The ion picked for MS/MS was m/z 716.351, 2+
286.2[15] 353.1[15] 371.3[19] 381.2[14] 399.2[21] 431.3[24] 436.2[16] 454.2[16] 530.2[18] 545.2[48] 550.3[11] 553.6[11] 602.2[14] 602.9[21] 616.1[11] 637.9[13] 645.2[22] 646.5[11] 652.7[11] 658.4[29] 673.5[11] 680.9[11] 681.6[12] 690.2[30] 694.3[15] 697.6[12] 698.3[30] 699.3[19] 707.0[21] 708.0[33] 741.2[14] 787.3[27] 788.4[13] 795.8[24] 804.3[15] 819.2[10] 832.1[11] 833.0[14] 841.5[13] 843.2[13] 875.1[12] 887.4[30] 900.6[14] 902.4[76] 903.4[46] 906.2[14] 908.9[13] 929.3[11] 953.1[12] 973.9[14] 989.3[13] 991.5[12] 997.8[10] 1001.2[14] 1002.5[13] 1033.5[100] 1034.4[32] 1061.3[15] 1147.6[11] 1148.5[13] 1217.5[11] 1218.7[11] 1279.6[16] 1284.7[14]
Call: VDALMDEINFMK[+6.0201] (confidence 0.99)
Cleavages seen: 10 of 11 | Measured neutral mass: 1430.687 Da | Order taken from the database: V1-D2
Fragment assignments: 286.2 [b3], 371.3 [a4], 381.2 [b4-H2O], 399.2 [b4], 431.3 [y3], 530.2 [b5], 545.2 [y4], 645.2 [b6], 658.4 [y5], 787.3 [y6], 788.4 [y6 isotope], 887.4 [b8], 902.4 [y7], 903.4 [y7 isotope], 1033.5 [y8], 1034.4 [y8 isotope], 1148.5 [b10], 1217.5 [y10], 1218.7 [y10 isotope], 1279.6 [b11]

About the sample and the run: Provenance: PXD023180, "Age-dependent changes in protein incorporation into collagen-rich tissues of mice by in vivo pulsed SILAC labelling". The sample material stems from Mus musculus. Digestion protease: trypsin. Dissociation method: CID. Low-resolution MS/MS; allow 0.5 m/z on fragment masses.